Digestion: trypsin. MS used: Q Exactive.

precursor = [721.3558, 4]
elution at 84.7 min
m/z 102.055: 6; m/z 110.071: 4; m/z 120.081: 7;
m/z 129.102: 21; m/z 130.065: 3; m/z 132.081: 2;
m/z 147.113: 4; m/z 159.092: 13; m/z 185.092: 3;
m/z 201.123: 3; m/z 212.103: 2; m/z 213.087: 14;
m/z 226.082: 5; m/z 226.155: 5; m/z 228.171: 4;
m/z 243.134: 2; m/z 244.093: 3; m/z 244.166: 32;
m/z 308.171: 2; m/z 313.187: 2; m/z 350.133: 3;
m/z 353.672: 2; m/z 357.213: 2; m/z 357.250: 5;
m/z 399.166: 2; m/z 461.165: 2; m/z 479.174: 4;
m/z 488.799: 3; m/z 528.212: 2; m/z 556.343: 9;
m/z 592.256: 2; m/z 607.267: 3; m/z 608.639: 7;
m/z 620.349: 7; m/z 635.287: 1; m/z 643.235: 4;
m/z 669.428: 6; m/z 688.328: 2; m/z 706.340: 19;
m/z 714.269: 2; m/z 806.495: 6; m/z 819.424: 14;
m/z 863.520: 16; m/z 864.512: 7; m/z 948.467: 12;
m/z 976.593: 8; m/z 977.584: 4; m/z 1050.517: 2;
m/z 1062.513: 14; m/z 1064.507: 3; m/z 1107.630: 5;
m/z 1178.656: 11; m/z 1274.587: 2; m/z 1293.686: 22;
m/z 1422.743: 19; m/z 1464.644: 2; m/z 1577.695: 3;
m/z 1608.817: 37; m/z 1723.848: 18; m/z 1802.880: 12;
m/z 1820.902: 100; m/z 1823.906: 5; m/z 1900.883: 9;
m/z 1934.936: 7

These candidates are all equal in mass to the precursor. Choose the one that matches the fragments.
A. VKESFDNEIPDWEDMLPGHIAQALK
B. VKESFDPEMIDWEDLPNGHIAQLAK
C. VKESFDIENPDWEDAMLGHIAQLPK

Option: C; peptide: VKESFDIENPDWEDAMLGHIAQLPK. Matches among the b and y ions: 13 for A, 5 for B and 25 for C.

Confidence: 99%
Labelled peaks: 102.055 (imm E), 110.071 (imm H), 120.081 (imm F), 129.102 (y1-18), 147.113 (y1), 159.092 (imm W), 185.092 (int(PD-28)), 212.103 (int(NP)), 213.087 (int(PD)), 226.082 (int(EN-18)), 226.155 (y2-18), 228.171 (b2), 243.134 (int(IE)), 244.093 (int(EN)), 244.166 (y2), 308.171 (int(LGH)), 313.187 (int(IAQ)), 350.133 (int(SFD)), 353.672 (b6(2+)), 357.213 (b3), 357.250 (y3), 399.166 (int(PDW)), 479.174 (int(ESFD)), 488.799 (y9(2+)), 528.212 (int(PDWE)), 556.343 (y5), 643.235 (int(PDWED)), 669.428 (y6), 688.328 (b6-18), 706.340 (b6), 714.269 (int(PDWEDA)), 806.495 (y7), 819.424 (b7), 863.520 (y8), 948.467 (b8), 976.593 (y9), 1062.513 (b9), 1107.630 (y10), 1178.656 (y11), 1274.587 (b11), 1293.686 (y12), 1422.743 (y13), 1608.817 (y14), 1723.848 (y15), 1802.880 (y16-18), 1820.902 (y16), 1934.936 (y17)